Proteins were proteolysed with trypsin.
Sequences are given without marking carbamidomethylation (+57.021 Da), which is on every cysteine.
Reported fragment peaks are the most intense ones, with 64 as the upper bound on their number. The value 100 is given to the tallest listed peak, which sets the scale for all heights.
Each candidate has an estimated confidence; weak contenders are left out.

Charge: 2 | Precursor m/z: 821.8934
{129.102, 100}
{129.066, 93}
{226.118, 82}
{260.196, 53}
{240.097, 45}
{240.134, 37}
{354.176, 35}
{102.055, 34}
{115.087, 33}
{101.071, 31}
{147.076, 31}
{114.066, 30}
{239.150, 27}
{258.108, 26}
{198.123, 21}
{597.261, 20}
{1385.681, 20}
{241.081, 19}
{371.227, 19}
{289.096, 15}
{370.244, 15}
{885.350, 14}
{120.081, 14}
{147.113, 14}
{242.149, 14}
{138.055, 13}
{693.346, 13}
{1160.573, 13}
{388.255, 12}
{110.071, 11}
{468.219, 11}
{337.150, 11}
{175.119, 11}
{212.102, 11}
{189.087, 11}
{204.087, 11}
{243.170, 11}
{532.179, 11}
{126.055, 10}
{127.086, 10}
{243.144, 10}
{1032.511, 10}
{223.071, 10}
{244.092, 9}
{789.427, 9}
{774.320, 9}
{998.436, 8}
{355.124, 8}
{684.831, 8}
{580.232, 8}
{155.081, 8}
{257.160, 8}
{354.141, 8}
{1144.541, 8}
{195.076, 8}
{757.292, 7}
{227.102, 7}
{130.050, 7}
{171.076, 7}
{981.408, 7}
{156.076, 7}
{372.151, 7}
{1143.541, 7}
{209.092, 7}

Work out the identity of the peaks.
260.196 = y2 +KL, 388.255 = y3 +Q, 789.427 = y6 +CQI, 1032.511 = y8 +NE, 1160.573 = y9 +Q, 1385.681 = y11 +PQ, 693.346 = y11^2, 258.108 = b2 +EQ, 243.170 = y2-NH3, 370.244 = y3-H2O, 371.227 = y3-NH3, 1143.541 = y9-NH3, 684.831 = y11-NH3^2, 240.097 = b2-H2O, 241.081 = b2-NH3, 337.150 = b3-H2O, 102.055 = a1, 354.141 = QNE-H2O internal, 354.176 = QPQ internal, 372.151 = QNE internal, 468.219 = PQQN internal, 532.179 = QNEC internal, 597.261 = PQQNE internal, 757.292 = PQQNEC internal, 101.071 = imm(Q), 1144.541 = y9-NH3 M+1

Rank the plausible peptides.
EQPQQNECQIQKL
Estimated confidence: near certain
Alternatives: n/a

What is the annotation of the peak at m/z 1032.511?
The ion y8 gives the peak at m/z 1032.511; it corresponds to the last 8 residues (NECQIQKL), charge 1+.

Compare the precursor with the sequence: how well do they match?
The computed m/z is 821.8963; the error is therefore -3.5 ppm.